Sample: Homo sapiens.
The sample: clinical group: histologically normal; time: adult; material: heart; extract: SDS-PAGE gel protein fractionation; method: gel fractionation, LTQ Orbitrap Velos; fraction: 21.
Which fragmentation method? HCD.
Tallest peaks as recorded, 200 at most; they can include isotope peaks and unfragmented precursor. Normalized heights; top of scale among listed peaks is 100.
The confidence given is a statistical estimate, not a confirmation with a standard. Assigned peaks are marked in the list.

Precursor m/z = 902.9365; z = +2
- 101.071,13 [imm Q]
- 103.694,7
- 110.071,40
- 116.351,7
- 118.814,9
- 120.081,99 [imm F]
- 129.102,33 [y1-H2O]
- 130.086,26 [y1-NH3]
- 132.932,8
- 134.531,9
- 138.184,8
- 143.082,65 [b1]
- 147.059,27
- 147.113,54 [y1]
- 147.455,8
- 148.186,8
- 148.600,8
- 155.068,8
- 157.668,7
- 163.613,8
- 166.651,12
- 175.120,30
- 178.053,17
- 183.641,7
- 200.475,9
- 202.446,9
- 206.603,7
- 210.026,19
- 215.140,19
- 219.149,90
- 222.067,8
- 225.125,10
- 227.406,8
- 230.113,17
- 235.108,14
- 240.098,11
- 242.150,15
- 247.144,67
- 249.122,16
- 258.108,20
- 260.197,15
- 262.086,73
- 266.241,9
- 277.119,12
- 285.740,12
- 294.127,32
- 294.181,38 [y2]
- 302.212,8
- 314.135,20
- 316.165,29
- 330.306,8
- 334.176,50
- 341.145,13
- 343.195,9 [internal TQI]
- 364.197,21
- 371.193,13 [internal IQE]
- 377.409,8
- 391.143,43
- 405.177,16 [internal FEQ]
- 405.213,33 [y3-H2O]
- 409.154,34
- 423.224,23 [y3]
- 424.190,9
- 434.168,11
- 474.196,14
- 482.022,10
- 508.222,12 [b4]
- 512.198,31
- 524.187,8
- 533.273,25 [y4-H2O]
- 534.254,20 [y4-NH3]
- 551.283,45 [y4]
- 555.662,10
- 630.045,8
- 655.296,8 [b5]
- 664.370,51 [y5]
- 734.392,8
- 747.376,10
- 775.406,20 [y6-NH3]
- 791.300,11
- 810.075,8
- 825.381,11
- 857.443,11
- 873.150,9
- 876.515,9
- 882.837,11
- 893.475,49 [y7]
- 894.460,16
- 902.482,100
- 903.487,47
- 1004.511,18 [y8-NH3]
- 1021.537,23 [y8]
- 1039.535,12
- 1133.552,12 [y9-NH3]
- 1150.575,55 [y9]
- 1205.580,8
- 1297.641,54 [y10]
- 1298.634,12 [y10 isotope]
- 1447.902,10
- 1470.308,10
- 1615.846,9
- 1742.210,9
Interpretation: [Carbamyl]-VFSMFEQTQIQEFK - 99%
PTMs: carbamylation on the N-terminus; Explained intensity: 38%; Cleavages seen: 10 of 13; Taxon: Homo sapiens; Precursor neutral mass: 1803.858 Da